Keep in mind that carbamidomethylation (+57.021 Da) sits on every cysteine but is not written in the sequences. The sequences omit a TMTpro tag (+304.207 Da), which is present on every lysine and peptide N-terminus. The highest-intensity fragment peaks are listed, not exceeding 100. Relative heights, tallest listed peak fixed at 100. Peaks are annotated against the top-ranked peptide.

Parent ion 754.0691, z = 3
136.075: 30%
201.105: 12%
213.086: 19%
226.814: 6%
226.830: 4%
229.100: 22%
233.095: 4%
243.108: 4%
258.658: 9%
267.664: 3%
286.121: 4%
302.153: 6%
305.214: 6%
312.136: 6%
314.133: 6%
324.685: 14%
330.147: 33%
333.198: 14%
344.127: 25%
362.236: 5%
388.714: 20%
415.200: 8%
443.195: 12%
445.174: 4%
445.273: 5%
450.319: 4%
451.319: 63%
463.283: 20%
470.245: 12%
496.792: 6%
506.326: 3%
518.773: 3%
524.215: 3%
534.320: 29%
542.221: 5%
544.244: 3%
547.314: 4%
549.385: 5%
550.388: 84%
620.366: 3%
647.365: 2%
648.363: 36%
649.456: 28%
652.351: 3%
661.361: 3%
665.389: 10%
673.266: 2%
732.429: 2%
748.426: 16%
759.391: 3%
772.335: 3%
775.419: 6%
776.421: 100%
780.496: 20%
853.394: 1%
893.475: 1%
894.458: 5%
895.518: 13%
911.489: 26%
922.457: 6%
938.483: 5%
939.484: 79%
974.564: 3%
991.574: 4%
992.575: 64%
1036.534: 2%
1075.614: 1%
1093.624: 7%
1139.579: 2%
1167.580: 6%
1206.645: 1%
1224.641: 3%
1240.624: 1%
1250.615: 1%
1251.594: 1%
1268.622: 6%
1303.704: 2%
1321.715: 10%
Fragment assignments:
m/z 136.075: immonium Y
m/z 201.105: internal PM-CO
m/z 213.086: internal PD
m/z 229.100: internal PM
m/z 233.095: internal MT
m/z 243.108: internal NQ
m/z 305.214: tag ion
m/z 312.136: internal PMT-H2O
m/z 314.133: internal TPD
m/z 330.147: internal PMT
m/z 344.127: internal PDM
m/z 362.236: b1
m/z 443.195: internal PDMV
m/z 445.174: internal MTPD
m/z 445.273: b2-H2O
m/z 451.319: y1
m/z 463.283: b2
m/z 496.792: y6++
m/z 506.326: a3
m/z 534.320: b3
m/z 547.314: y7++
m/z 550.388: y2
m/z 620.366: a4
m/z 648.363: b4
m/z 649.456: y3
m/z 652.351: y9-H2O++
m/z 661.361: y9++
m/z 673.266: internal PMTPDM
m/z 748.426: a5
m/z 759.391: b5-NH3
m/z 776.421: b5
m/z 780.496: y4
m/z 895.518: y5
m/z 911.489: a6
m/z 922.457: b6-NH3
m/z 939.484: b6
m/z 974.564: y6-H2O
m/z 992.575: y6
m/z 1036.534: b7
m/z 1075.614: y7-H2O
m/z 1093.624: y7
m/z 1139.579: a8
m/z 1167.580: b8
m/z 1206.645: y8-H2O
m/z 1240.624: a9
m/z 1250.615: b9-H2O
m/z 1251.594: b9-NH3
m/z 1268.622: b9
m/z 1303.704: y9-H2O
m/z 1321.715: y9
Match: GTANQYPMTPDMVVK 99%
PTMs: only the fixed ones
Chemical formula: C87[13C]14H164N20[15N]4O29S2
Mass error: -1.5 ppm
Share of listed intensity explained: 84%
Backbone bonds with an ion: 14 of 14
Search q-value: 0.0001
Measured neutral mass: 2259.185 Da
Order not fixed by the main ion series: none

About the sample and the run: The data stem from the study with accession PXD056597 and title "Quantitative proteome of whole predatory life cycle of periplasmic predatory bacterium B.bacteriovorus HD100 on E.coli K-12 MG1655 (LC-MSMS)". The specimen is from Bdellovibrio bacteriovorus HD100. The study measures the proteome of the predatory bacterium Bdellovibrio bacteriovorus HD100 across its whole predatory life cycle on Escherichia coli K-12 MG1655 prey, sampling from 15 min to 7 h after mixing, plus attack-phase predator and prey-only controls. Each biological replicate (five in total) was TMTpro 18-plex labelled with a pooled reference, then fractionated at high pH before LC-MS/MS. Recorded for this sample: strain: HD100 and K-12 MG1655; material: cell pellet; genotype: wild type; medium: Ca/HEPES buffer. Enzyme: trypsin. Instrument: Orbitrap Fusion Lumos.